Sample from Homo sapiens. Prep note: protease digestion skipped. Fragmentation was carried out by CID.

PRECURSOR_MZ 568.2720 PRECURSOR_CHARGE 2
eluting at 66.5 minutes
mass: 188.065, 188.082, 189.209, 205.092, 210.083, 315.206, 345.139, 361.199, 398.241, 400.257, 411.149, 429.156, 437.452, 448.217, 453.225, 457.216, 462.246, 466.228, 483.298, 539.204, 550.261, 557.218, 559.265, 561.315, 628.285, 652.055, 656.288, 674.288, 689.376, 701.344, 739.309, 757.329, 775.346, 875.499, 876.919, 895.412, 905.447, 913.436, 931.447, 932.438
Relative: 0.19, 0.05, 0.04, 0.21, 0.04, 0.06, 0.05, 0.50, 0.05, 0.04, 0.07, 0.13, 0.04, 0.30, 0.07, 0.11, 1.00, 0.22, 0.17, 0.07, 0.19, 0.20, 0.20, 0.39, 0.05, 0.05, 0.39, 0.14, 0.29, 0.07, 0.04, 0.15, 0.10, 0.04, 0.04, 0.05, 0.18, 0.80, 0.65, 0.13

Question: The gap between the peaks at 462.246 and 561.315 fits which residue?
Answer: Spacing 99.069 -> valine (V), residue mass 99.068.

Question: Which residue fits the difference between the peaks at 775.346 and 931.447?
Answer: The observed gap, 156.101, agrees with the residue mass of arginine (R), 156.101.

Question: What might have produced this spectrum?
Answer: ETSEQVTRW (very high, 99%)

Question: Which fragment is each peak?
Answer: 462.25 (y3), 913.44 (b8-H2O), 931.45 (b8), 361.20 (y2), 561.32 (y4), 656.29 (b6-H2O), 689.38 (y5), 466.23 (b8 2+), 557.22 (b5-H2O), 559.27 (p-H2O 2+), 905.45 (y7), 757.33 (b7-H2O), 429.16 (b4-H2O), 775.35 (b7), 453.23 (y7 2+), 345.14 (int SEQ)

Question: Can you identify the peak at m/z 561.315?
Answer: m/z 561.315 = y4; the last 4 residues (VTRW), charge 1+.